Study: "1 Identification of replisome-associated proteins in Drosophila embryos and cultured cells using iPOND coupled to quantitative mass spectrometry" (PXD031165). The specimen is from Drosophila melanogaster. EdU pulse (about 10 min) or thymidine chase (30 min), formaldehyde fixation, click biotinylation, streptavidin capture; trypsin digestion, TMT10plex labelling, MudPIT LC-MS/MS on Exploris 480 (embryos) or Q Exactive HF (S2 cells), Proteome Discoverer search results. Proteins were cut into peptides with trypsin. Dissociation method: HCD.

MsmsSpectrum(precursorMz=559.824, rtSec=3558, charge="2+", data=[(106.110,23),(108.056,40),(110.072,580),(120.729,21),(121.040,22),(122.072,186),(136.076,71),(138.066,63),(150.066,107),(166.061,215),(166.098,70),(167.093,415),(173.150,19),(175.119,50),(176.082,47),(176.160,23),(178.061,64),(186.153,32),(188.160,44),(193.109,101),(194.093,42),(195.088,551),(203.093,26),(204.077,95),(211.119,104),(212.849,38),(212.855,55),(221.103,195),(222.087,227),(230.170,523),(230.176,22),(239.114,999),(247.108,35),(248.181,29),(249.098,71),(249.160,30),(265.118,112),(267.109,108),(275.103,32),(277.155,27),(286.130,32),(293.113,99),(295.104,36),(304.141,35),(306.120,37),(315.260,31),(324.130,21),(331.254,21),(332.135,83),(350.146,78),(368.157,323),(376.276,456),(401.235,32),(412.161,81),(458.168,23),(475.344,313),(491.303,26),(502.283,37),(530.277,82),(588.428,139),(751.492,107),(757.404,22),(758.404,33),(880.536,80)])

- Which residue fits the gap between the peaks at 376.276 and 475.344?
  That is a gap of 99.068, so it matches valine (V) (residue mass 99.068).

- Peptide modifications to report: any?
  Yes, it bears a TMT 6/10/11-plex tag on K7.

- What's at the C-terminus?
  K, that is, lysine.

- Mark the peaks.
  H immonium (110.072) | Y immonium (136.076) | a2 (211.119) | b2-H2O (221.103) | whole tag (230.170) | b2 (239.114) | HE-H2O internal (249.098) | YL-CO internal (249.160) | EY-CO internal (265.118) | HE internal (267.109) | EY-H2O internal (275.103) | YL internal (277.155) | EY internal (293.113) | b3-H2O (350.146) | b3 (368.157) | y1 (376.276) | y2 (475.344) | y3 (588.428) | y4 (751.492) | y5 (880.536)

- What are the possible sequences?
  THEYLVK[+229.1629] (very strong)

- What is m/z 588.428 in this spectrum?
  The peak at m/z 588.428 is y3: the last 3 residues (LVK), charge 1+.

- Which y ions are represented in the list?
  y1, y2, y3, y4 and y5.

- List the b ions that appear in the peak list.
  b2 and b3.